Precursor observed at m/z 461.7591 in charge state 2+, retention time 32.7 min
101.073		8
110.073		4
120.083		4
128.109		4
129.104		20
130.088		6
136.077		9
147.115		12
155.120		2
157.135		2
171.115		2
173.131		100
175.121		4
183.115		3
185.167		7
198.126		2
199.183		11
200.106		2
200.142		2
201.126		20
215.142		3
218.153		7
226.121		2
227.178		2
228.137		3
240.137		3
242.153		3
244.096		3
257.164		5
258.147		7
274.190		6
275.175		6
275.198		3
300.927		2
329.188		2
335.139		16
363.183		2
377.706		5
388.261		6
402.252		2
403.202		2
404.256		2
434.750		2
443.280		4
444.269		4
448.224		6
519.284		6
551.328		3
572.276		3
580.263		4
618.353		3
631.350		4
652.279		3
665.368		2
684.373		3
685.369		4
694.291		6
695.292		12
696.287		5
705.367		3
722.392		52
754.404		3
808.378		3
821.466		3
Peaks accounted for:
173.131 → a2
722.392 → y6
201.126 → b2
129.104 → y1-H2O
335.139 → GNY internal
147.115 → y1
136.077 → immonium Y
101.073 → immonium Q
258.147 → b3
130.088 → y1-NH3
275.175 → y2
448.224 → GNYL internal
388.261 → y3
257.164 → y2-H2O
551.328 → y4
183.115 → b2-H2O
705.367 → y6-NH3
242.153 → LQ internal
821.466 → y7
240.137 → b3-H2O
665.368 → y5
Assignment: TVGNYLQK
Certainty: secure
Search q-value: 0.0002 | Neutral mass: 921.504 Da

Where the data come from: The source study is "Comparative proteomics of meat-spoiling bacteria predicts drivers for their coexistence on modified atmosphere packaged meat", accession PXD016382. Recorded for this sample: material: bacterial cells; medium: meat simulation medium; time: exponential growth phase. The enzyme used for digestion was trypsin. The spectra come from Q Exactive HF-X, and fragmentation was by HCD.